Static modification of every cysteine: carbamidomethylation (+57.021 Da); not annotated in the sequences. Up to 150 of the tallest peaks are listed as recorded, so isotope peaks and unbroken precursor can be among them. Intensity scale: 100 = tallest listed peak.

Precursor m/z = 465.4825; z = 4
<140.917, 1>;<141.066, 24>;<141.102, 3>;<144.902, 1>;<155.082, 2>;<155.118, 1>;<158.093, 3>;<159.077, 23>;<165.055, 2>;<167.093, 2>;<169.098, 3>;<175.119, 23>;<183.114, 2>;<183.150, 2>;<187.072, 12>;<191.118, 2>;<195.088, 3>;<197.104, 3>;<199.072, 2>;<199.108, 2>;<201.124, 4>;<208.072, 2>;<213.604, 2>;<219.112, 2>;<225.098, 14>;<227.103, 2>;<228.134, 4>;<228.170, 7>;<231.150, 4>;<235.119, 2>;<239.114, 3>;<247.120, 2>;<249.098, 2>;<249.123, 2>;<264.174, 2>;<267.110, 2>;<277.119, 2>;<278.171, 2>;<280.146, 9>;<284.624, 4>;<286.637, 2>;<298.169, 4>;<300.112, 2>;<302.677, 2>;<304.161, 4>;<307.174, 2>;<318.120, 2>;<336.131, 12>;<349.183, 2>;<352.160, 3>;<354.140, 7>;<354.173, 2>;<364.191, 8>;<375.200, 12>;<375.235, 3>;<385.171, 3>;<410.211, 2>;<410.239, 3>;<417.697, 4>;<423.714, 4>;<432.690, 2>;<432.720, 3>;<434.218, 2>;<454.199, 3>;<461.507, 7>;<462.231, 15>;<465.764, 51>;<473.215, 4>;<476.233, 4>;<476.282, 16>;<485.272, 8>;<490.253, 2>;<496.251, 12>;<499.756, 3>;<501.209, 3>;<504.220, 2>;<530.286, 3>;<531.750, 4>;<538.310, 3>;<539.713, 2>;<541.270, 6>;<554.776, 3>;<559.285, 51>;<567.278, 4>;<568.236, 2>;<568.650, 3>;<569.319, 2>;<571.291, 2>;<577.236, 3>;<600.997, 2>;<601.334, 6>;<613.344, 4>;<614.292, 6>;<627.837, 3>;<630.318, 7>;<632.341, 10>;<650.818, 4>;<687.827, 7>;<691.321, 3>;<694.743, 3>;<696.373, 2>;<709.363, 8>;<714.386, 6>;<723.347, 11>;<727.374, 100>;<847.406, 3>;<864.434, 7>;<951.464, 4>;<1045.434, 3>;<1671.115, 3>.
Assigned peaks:
ion	m/z
y1	175.119
y2	304.161
y3	375.200
y4	462.231
y5	559.285
y5²⁺	280.146
y6	630.318
y7	727.374
y7²⁺	364.191
y8	864.434
y8²⁺	432.720
y9	951.464
y9²⁺	476.233
y11²⁺	614.292
y12²⁺	687.827
y13²⁺	723.347
b2	187.072
b5	485.272
b6	632.341
b12²⁺	650.818
b12³⁺	434.218
y1-NH3	158.093
y5-H2O	541.270
y7-H2O	709.363
y8-NH3	847.406
y8-H2O²⁺	423.714
y10-H2O²⁺	531.750
b4-NH3²⁺	199.108
a2	159.077
internal-PA-CO	141.102
internal-PA	169.098
internal-AF-CO	191.118
internal-SH-CO	197.104
internal-AF	219.112
internal-SH	225.098
internal-VK	228.170
internal-HP	235.119
internal-FE-CO	249.123
internal-FE	277.119
internal-ESH-H2O	336.131
internal-ESH	354.140
internal-PSAE	385.171
internal-FESH	501.209
Candidate: GEVKAFFESHPAPSAER (prob. 0.99)
Calculated monoisotopic mass: 1857.9010 Da
Error: -0.0 ppm
Bonds covered: 13 of 16
Protein: Puromycin-sensitive aminopeptidase (Npepps, Q11011)
Position in protein: 867-883

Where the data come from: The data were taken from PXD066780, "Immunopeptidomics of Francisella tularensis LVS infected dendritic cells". The workflow contained no protease digestion step. Instrument for these spectra: Q Exactive.